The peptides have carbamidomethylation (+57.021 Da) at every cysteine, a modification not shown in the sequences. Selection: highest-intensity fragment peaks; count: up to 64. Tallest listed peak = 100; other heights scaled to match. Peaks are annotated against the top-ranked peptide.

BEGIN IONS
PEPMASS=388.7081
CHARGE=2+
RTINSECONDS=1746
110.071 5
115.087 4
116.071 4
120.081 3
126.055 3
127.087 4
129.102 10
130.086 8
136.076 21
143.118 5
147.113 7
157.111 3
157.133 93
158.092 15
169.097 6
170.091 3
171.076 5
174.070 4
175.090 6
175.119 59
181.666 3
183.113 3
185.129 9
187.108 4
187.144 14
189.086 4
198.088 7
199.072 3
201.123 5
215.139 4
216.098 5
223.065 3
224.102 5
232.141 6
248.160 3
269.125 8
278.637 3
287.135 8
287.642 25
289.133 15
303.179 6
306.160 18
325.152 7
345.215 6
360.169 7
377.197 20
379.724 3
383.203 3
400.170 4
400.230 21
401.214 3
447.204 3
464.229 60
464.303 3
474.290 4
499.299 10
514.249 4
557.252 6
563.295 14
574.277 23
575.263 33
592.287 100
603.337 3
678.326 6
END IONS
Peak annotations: 175.119 -> y1 +R; 306.160 -> y2 +M; 377.197 -> y3 +A; 464.229 -> y4 +S; 592.287 -> y5 +Q; 185.129 -> b2 +AI; 158.092 -> y1-NH3; 289.133 -> y2-NH3; 360.169 -> y3-NH3; 447.204 -> y4-NH3; 224.102 -> y4-NH3^2+; 574.277 -> y5-H2O; 575.263 -> y5-NH3; 287.642 -> y5-H2O^2+; 157.133 -> a2; 198.088 -> QS-H2O internal; 216.098 -> QS internal; 269.125 -> QSA-H2O internal; 287.135 -> QSA internal
Rank 1: AIQSAMR
Confidence: very high
Modifications: none
Calculated mass: 775.4011 Da
Mass error: +0.8 ppm
Protein: Small ribosomal subunit protein uS3 (rpsC, P9WH37)
Location: 136-142
Measured neutral mass: 775.402 Da
Stretches of unproven order: A1-I2

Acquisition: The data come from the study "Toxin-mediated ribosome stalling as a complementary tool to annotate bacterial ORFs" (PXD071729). The sample was taken from Mycobacterium tuberculosis H37Rv. Digestion protease: trypsin. The instrument in this experiment was Orbitrap Eclipse.